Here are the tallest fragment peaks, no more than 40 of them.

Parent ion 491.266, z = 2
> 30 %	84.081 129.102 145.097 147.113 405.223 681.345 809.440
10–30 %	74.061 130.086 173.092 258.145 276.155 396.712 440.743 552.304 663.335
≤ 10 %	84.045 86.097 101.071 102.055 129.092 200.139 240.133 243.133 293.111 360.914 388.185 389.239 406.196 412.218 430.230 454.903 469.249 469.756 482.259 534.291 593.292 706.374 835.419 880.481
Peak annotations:
ion	m/z
y1	147.113
y2	276.155
y3	389.239
y4	552.304
y5	681.345
y6	809.440
y6^2+	405.223
y7	880.481
y7^2+	440.743
b2	173.092
b4	430.230
b5	593.292
b6	706.374
b7	835.419
y1-18	129.102
y1-17	130.086
y2-18	258.145
y4-18	534.291
y5-18	663.335
y6-17^2+	396.712
b4-18	412.218
a1	74.061
a2	145.097
precursor-18^2+	482.259
int AK	200.139
int LE	243.133
int EY	293.111
int EYL-18	388.185
int EYL	406.196
E-18 immonium	84.045
K-17 immonium	84.081
L/I immonium	86.097
E immonium	102.055
Peptide candidates:
1. TAKEYLEK [very high, 99%]
Modifications: none; Chemical formula: C44H72N10O15; Monoisotopic mass: 980.5179 Da; Bonds covered: 7 of 7; Organism: Bacillus atrophaeus; Neutral mass: 980.517 Da; Order taken from the database: none

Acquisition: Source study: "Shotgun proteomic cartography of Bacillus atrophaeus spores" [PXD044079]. The sample was prepared from Bacillus atrophaeus ATCC 9372. Experimental condition: strain: ATCC 9372; material: spores; extract: SDS-PAGE single band, trypsin digest. The sample was digested using trypsin. The measurements were made on Q Exactive HF.